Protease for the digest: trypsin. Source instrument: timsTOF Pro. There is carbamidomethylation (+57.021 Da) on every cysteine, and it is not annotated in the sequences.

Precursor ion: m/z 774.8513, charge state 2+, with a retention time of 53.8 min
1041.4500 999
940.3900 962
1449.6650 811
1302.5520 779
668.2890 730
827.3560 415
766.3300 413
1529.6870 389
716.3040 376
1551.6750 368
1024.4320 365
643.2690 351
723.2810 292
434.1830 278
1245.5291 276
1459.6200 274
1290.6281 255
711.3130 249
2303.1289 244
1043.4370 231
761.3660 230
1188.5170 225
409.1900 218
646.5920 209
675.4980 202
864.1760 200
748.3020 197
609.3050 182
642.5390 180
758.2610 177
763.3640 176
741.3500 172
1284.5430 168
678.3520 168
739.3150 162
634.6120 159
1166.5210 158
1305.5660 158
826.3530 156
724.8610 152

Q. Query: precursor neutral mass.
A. M = (m/z − 1.00728) × 2 = 1547.688 Da.

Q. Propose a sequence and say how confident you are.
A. VFGGFTNSASFN(deam)GDK
Estimated confidence: good, 95%

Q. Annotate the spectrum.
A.
  434.1830 y4
  609.3050 b6
  643.2690 y13-NH3 2+
  668.2890 y6
  716.3040 y14-H2O 2+
  739.3150 y7
  766.3300 p-NH3 2+
  826.3530 y8
  940.3900 y9
  1024.4320 y10-NH3
  1041.4500 y10
  1188.5170 y11
  1245.5291 y12
  1284.5430 y13-H2O
  1302.5520 y13

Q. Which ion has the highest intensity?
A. m/z 1041.4500 corresponds to y10, i.e. the last 10 residues (TNSASFNGDK), charge 1+.

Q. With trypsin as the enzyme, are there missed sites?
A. The peptide contains none.

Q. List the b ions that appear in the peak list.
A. b6.

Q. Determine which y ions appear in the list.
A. y4, y6, y7, y8, y9, y10, y11, y12 and y13.